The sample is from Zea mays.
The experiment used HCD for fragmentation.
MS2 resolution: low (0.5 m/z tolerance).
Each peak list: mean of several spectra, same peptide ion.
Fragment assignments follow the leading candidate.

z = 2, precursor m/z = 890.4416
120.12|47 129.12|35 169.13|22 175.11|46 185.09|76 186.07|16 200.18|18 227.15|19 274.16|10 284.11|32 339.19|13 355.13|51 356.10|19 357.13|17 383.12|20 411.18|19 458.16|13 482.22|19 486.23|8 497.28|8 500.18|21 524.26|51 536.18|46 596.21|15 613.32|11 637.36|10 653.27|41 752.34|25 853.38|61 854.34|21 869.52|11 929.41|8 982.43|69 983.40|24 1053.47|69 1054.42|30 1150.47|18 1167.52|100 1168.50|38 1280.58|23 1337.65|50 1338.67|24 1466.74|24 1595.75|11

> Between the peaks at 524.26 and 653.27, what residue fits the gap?
For a gap of 129.01, the match is glutamate (E), with residue mass 129.04.

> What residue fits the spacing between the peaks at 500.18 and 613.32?
gap=113.14; residue=leucine or isoleucine (L/I); residue mass=113.08

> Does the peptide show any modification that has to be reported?
No modifications to list.

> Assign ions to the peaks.
m/z 175.11: y1
m/z 185.09: b2
m/z 274.16: y2
m/z 482.22: b5-H2O
m/z 500.18: b5
m/z 524.26: y4
m/z 596.21: b6-NH3
m/z 613.32: b6
m/z 653.27: y5
m/z 752.34: y6
m/z 853.38: y7
m/z 854.34: y7 iso1
m/z 982.43: y8
m/z 983.40: y8 iso1
m/z 1053.47: y9
m/z 1054.42: y9 iso1
m/z 1150.47: y10-NH3
m/z 1167.52: y10
m/z 1168.50: y10 iso1
m/z 1280.58: y11
m/z 1337.65: y12
m/z 1338.67: y12 iso1
m/z 1466.74: y13
m/z 1595.75: y14

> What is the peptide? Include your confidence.
1) AIEEGLNAETVESYVR	99%

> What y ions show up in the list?
y1, y2, y4, y5, y6, y7, y8, y9, y10, y11, y12, y13 and y14.

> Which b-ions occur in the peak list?
b2, b5 and b6.